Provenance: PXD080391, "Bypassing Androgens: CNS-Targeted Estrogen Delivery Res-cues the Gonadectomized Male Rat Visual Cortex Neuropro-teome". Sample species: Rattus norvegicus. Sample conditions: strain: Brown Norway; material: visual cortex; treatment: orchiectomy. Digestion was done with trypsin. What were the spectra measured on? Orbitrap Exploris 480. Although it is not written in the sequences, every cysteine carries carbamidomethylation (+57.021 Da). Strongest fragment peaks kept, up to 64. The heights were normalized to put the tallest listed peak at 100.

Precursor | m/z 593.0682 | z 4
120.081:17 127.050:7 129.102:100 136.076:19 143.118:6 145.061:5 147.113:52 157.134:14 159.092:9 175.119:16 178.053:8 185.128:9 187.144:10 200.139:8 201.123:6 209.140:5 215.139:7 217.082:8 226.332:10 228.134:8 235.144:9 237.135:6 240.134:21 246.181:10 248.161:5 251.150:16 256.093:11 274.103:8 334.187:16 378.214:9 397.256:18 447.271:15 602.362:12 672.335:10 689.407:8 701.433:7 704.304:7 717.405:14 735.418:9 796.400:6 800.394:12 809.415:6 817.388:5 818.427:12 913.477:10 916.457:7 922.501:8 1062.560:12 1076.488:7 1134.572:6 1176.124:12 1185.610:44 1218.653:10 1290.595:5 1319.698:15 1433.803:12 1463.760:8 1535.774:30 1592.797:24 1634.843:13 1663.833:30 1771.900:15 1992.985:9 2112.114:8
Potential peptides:
- EKNLLHVTDTGVGMTREELVK - 90%
Modified residues: none
Molecular formula: C101H173N29O34S
Share of listed intensity explained: 41%
Backbone bonds with an ion: 9 of 20
Source protein: Endoplasmin (Hsp90b1, Q66HD0)
Measured neutral mass: 2368.244 Da
Peak labels:
m/z 129.102: y1-H2O
m/z 147.113: y1
m/z 240.134: b2-H2O
m/z 246.181: y2
m/z 256.093: internal-DTG-H2O
m/z 274.103: internal-DTG
m/z 717.405: b6-H2O
m/z 735.418: b6
m/z 809.415: y15-NH3++
m/z 1062.560: y9
m/z 1134.572: b10-NH3
m/z 1218.653: y11
m/z 1319.698: y12
m/z 1535.774: y14
m/z 1634.843: y15
m/z 1771.900: y16
m/z 1992.985: b18-H2O
m/z 2112.114: y19